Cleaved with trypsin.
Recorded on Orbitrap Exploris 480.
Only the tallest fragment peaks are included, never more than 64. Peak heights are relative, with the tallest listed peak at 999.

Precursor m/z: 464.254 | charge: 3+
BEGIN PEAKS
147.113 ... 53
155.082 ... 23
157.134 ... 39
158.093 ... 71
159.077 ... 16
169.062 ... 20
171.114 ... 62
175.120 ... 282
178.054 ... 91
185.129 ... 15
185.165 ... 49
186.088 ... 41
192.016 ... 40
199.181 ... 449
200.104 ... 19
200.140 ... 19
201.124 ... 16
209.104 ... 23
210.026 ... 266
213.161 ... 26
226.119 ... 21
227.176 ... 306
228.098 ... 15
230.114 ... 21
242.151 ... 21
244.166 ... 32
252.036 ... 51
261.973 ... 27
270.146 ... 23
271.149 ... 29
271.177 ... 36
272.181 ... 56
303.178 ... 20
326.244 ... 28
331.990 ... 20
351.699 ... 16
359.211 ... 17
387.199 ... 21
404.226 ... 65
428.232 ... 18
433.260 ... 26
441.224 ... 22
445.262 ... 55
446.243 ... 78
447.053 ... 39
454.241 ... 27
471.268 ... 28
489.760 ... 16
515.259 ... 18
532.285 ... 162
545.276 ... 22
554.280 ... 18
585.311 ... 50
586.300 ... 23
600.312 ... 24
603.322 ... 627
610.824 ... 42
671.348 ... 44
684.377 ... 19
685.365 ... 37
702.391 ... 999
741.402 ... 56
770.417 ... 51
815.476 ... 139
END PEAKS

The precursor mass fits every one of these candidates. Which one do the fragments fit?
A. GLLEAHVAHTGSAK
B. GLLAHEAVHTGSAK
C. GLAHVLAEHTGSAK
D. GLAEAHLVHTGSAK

A, which is GLLEAHVAHTGSAK. Matched b and y ions per candidate: 9 for A, 6 for B, 5 for C and 5 for D.

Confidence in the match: 99%
Peak identities:
| m/z | ion |
|---|---|
| 147.113 | y1 |
| 600.312 | y6 |
| 671.348 | y7 |
| 770.417 | y8 |
| 454.241 | y9++ |
| 489.760 | y10++ |
| 554.280 | y11++ |
| 610.824 | y12++ |
| 171.114 | b2 |
| 200.140 | y2-H2O |
| 201.124 | y2-NH3 |
| 545.276 | y11-H2O++ |
| 603.322 | b6-H2O |
| 702.391 | b7-H2O |
| 351.699 | b7-H2O++ |
Another precursor seems to contribute: LLVAQTQR/2 at m/z 464.78, with y1 175.120, b2 227.176, y2 303.178, b3 326.244, y3 404.226, y4 532.285, y7 815.476